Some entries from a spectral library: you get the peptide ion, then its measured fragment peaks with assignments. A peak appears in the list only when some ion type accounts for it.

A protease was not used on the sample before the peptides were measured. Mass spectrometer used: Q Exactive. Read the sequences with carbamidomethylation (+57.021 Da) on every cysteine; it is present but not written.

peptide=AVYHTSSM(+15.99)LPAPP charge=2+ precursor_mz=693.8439
141.102 3 internal PA-CO
169.098 3 internal PA
213.123 100 y2
443.240 4 a4
471.236 4 b4
554.273 2 b5-H2O
572.284 8 b5
641.304 1 b6-H2O
659.315 4 b6
728.338 2 b7-H2O
746.351 3 b7
829.383 1 b8-CH4SO
875.368 6 b8-H2O
893.384 14 b8
942.469 4 b9-CH4SO
978.470 4 a9
988.455 1 b9-H2O
1006.468 20 b9
1039.526 1 b10-CH4SO
1085.515 1 b10-H2O
1103.521 2 b10
1110.558 8 b11-CH4SO
1146.562 4 a11
1174.558 16 b11
ID confidence: 0.99

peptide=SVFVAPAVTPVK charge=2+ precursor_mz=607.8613
147.113 7 y1
159.113 56 a2
169.097 12 b2-H2O
169.134 7 internal PV-CO
187.108 34 b2
197.129 6 internal PV
219.149 38 internal VF-CO
240.134 8 internal APA
246.182 4 y2
247.144 27 internal VF
268.166 12 internal VAP
316.166 5 b3-H2O
318.182 7 internal FVA
325.223 3 y3-H2O
334.176 44 b3
339.203 5 internal VAPA
343.234 52 y3
356.224 19 y7²⁺
369.214 11 internal PAVT
391.742 5 y8²⁺
405.250 4 a4
415.234 4 b4-H2O
433.245 8 b4
444.282 23 y4
543.351 7 y5
614.387 9 y6
711.441 100 y7
764.467 4 y8-H2O
782.478 73 y8
881.546 26 y9
1028.615 30 y10
ID confidence: 0.99

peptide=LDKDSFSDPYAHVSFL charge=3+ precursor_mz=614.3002
201.124 29 a2
229.118 25 b2
279.171 68 y2
308.172 39 internal AHV
372.167 35 internal YAH
467.246 53 y8²⁺
469.220 100 internal PYAH
559.273 39 b5
568.289 97 internal PYAHV
602.331 32 y5
655.319 84 internal PYAHVS
673.369 24 y6
706.342 54 b6
836.433 27 y7
890.386 27 b8-H2O
908.400 94 b8
933.484 99 y8
1239.553 28 b11
ID confidence: 0.99